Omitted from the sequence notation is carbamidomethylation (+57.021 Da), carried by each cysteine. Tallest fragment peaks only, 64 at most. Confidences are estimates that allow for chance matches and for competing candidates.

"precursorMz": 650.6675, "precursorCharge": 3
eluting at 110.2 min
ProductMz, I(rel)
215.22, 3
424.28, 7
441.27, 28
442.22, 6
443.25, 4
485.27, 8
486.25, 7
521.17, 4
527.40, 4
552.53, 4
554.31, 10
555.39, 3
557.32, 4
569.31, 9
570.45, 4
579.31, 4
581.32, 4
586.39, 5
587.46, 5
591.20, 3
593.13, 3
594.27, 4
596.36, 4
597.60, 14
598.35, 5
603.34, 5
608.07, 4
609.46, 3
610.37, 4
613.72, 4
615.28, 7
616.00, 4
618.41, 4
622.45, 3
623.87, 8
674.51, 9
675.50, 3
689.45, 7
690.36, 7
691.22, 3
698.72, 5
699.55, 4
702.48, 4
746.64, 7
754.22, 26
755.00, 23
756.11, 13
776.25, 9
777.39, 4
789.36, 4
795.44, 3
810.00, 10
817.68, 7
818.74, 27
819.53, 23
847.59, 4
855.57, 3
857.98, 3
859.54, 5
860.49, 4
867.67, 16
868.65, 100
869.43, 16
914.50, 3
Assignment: TLVECWK(+4.03)DCLSIPYR(+6.02) - 0.99
Modified residues: a SILAC label on K7 and a heavy SILAC label on R15; Elemental formula: C80[13C]6H130[2H]4N22O25S2; Mass error: +1.1 ppm; Matched intensity: 43%; Bond coverage: 7 of 14; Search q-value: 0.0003; Order not fixed by the main ion series: T1-L2, E4-C5, K7-D8, C9-S11, P13-R15
Identified fragments: y13 2+ = 868.65, y3 = 441.27, y12 2+ = 818.74, y11 2+ or y6 = 754.22, y12-H2O 2+ = 810.00, y4 = 554.31, y10 2+ = 674.51, y3 13C = 442.22, b5 = 603.34, b6 = 789.36, y9 2+ = 581.32, y4 13C = 555.39, b2 = 215.22, y7 = 914.50

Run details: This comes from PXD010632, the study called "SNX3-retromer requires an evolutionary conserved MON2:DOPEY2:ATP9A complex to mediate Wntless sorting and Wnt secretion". Organism of origin: Homo sapiens. Conditions of this sample: strain: RPE-1; material: cell lysate; extract: GFP nanotrap immunoprecipitation; silac channels: GFP (light), GFP-SNX3 (medium), GFP-SNX12 (heavy). Protein digestion was performed with trypsin. The mass spectrometer used was LTQ Orbitrap Velos, with CID as the fragmentation method. Fragment m/z values are accurate only to about 0.5.